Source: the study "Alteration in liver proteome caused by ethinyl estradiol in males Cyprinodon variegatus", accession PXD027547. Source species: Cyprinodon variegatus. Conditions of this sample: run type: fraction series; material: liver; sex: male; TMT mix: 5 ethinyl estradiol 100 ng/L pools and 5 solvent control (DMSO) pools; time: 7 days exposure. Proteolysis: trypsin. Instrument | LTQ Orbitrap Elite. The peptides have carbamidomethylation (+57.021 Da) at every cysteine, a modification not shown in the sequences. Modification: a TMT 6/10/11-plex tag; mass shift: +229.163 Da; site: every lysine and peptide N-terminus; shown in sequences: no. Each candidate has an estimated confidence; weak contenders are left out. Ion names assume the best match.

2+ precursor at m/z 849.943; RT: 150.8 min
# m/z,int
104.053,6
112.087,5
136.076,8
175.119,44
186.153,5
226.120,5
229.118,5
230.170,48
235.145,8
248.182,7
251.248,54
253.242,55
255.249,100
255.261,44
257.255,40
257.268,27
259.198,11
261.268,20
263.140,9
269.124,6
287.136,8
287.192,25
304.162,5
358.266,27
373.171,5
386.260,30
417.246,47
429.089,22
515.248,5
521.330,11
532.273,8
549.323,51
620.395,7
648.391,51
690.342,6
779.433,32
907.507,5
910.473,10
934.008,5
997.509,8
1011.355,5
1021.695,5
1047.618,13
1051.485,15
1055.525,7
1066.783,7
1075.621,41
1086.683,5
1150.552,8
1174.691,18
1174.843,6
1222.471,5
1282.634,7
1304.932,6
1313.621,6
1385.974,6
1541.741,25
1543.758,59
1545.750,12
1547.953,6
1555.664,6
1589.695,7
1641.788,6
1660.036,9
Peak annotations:
ion	m/z
immonium M	104.053
immonium R-NH3	112.087
immonium Y	136.076
y1	175.119
cleaved tag	230.170
a1	259.198
y2-NH3	287.136
b1	287.192
y2	304.162
a2	358.266
internal SGLD	373.171
b2	386.260
y3	417.246
y4-NH3	515.248
a3	521.330
y4	532.273
b3	549.323
a4	620.395
b4	648.391
b5	779.433
b6	910.473
b7	997.509
y9	1051.485
y10	1150.552
b10	1282.634
y11	1313.621
Peptide call: GVYVMMSGLDLER
Reliability: 99%
Modifications: only the fixed ones; Molecular formula: C71[13C]4H124N17[15N]O22S2; Monoisotopic mass: 1697.8684 Da; Matched intensity: 42%; Cleavages seen: 11 of 12; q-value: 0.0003; Observed mass: 1697.871 Da; Residues the ladder does not order: G8-L9